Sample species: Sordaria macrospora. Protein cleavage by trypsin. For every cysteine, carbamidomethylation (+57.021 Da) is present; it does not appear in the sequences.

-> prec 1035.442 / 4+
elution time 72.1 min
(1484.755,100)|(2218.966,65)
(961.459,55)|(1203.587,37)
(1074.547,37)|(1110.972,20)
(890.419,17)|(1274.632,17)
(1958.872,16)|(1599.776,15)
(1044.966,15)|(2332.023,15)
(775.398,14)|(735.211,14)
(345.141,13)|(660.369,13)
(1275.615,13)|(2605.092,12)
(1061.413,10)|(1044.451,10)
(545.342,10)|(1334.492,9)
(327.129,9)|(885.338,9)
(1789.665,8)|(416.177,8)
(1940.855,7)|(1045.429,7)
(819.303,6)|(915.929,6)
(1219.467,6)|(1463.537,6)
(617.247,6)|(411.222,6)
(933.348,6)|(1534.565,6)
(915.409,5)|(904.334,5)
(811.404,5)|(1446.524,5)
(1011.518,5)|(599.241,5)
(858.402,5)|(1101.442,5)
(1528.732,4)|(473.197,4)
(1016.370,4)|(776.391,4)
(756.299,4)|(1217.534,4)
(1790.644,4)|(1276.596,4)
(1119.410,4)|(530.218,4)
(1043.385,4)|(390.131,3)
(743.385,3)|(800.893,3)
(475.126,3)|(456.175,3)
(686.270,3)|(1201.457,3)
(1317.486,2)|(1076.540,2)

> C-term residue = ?
The residue is arginine (R).

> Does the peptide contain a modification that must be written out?
No, there is none to report.

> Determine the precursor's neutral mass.
Take the m/z, subtract 1.00728, multiply what remains by 4, and you get 4137.739 Da.

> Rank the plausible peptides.
ASGEAGGSSDNQGTDEAGDTIMEEDDDPLAEIADDDELKR (0.99)

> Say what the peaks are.
- 1484.755: y13
- 2218.966: y19
- 961.459: y8
- 1203.587: y10
- 1074.547: y9
- 890.419: y7
- 1274.632: y11
- 1958.872: y17
- 1599.776: y14
- 2332.023: y20
- 775.398: y6
- 345.141: b4
- 660.369: y5
- 1061.413: b12
- 1044.451: y18^2+
- 545.342: y4
- 1334.492: b15
- 327.129: b4-H2O
- 1789.665: b20-H2O
- 416.177: b5
- 1940.855: y17-H2O
- 819.303: b10
- 1219.467: b14
- 1463.537: b16
- 617.247: b8
- 411.222: int PLAE
- 933.348: b11
- 1534.565: b17
- 915.409: y16^2+
- 1446.524: b16-NH3
- 599.241: b8-H2O
- 473.197: b6
- 1790.644: b20-NH3
- 530.218: b7
- 1043.385: b12-H2O
- 390.131: int MEE
- 475.126: int EDDD
- 686.270: b9-H2O
- 1201.457: b14-H2O
- 1317.486: b15-NH3